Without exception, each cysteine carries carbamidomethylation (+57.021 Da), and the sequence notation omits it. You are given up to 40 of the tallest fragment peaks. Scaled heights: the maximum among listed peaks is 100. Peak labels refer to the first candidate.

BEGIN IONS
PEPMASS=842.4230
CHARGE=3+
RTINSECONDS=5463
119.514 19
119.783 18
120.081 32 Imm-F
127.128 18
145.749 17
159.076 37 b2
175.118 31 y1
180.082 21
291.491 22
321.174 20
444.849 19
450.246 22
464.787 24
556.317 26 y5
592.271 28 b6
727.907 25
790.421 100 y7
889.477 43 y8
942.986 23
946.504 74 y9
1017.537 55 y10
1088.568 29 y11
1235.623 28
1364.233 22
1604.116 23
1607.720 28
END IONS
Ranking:
* TGASFQK[GG]AQQEFAAGVFSNPAVR, 90%
Elemental formula: C111H169N33O35
Share of listed intensity explained: 56%
Protein match: Secretory carrier-associated membrane protein 3 (SCAMP3, O14828)
Location: 307-329
Taxon: Homo sapiens
Measured neutral mass: 2524.247 Da

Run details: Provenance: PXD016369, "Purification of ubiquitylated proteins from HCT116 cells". Organism: Homo sapiens. The sample: strain: HCT116; material: cells; health: colon carcinoma; treatment: untreated; dose: 0 M; time: 0 min; extract: di-Gly peptide enrichment of TUBE-captured ubiquitylated proteins. Proteins were proteolysed with trypsin. MS used: Q Exactive.